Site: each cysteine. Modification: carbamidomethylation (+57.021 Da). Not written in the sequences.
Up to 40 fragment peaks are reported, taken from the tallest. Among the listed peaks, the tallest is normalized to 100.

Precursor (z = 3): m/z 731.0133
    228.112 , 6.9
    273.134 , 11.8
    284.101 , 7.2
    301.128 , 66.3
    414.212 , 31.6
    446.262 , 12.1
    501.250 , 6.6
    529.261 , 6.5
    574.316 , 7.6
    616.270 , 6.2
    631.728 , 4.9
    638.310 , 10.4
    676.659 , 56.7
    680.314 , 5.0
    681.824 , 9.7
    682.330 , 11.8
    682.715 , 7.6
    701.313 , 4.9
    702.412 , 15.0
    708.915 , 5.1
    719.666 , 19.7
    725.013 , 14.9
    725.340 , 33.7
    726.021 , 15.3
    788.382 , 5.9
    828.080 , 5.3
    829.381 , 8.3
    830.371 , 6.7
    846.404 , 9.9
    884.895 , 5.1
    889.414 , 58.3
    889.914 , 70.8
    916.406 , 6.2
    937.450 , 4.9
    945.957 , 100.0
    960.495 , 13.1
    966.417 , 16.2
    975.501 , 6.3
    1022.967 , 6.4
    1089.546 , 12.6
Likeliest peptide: YHLSDNVSWEEEKQGELK
Match probability: 99%
PTMs: none; Calculated mass: 2190.0229 Da; Precursor mass error: -2.2 ppm; Bond coverage: 14 of 17; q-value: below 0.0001
Interpreted peaks: 273.134 [a2] | 301.128 [b2] | 414.212 [b3] | 446.262 [y4] | 501.250 [b4] | 574.316 [y5] | 616.270 [b5] | 638.310 [y10^2] | 676.659 [y17^3] | 681.824 [y11^2] | 682.330 [y11^2 iso1] | 702.412 [y6] | 725.013 [parent-H2O^3] | 725.340 [parent-NH3^3] | 788.382 [y13^2] | 829.381 [b7] | 889.414 [y15^2] | 889.914 [y15^2 iso1] | 916.406 [b8] | 937.450 [y16-NH3^2] | 945.957 [y16^2] | 960.495 [y8] | 966.417 [b16^2] | 1022.967 [b17^2] | 1089.546 [y9]

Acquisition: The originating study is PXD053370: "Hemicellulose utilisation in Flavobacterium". Sample species: Flavobacterium sp. F52. The proteins were cleaved with trypsin. These spectra were measured on Orbitrap Fusion.